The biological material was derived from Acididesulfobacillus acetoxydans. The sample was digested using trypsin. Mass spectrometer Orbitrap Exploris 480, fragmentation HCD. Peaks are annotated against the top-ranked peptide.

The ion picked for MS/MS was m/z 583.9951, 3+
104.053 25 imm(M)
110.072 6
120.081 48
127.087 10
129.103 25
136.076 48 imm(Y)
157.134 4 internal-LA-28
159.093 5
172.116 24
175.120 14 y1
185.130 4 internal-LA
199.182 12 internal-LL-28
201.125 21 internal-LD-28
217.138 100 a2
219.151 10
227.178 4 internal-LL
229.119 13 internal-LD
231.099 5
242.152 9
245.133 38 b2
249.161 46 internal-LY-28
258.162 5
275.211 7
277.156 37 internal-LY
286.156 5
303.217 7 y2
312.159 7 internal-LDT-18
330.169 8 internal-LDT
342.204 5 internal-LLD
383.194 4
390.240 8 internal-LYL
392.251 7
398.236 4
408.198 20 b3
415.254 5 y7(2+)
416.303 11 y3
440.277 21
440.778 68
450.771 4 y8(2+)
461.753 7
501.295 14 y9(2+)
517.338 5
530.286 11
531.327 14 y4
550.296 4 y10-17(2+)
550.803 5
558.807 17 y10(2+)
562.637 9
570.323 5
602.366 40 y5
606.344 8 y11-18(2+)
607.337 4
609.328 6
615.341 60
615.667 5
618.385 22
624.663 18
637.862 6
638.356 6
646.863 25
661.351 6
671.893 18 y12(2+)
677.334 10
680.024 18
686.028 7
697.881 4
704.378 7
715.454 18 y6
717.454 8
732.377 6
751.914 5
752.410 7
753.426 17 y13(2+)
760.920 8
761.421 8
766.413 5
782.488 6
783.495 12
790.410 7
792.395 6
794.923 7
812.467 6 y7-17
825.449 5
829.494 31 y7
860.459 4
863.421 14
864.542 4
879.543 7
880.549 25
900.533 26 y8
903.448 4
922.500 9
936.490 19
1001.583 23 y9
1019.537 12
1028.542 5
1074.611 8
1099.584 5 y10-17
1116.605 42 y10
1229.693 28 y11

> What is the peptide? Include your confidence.
1) MLYLLDTANLADIKR | 99%
Likely co-fragmented peptide: GFKSEQIVAMLRQMN, 3+, precursor 584.64. Ions: y5 661.351 | b6 677.334 | b7 790.410 | y6 792.395